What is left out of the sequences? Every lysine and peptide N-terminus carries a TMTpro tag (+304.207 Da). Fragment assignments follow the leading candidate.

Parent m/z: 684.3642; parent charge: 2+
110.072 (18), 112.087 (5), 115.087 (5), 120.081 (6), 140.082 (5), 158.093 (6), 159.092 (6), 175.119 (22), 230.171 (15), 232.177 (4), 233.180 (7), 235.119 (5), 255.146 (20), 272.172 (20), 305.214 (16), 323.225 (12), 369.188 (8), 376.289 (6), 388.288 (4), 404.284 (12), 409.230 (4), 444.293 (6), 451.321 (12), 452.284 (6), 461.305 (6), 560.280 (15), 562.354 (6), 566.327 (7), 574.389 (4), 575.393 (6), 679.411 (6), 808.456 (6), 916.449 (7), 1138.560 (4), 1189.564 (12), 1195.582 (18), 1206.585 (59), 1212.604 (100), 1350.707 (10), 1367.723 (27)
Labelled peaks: 1367.723 = p, 175.119 = y1, 272.172 = y2, 255.146 = y2-NH3, 305.214 = tag ion, 560.280 = y5, 369.188 = y3-NH3, 566.327 = b2, 916.449 = y8, 158.093 = y1-NH3, 452.284 = b1, 808.456 = b4, 120.081 = imm(F), 679.411 = b3, 112.087 = imm(R-NH3)
ID: FNLESSNPR
Match confidence: near certain, 99%
Mods: only the fixed ones; Backbone bonds with an ion: 6 of 8; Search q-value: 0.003; Species: Homo sapiens; Peptide ends: one end was not made by the enzyme; Residues the ladder does not order: S5-N7

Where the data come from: Derived from Homo sapiens. The digest was prepared with trypsin. Instrument for these spectra: Q Exactive HF-X. Processing: isotope clusters collapsed and converted to charge 1; other peaks left as measured.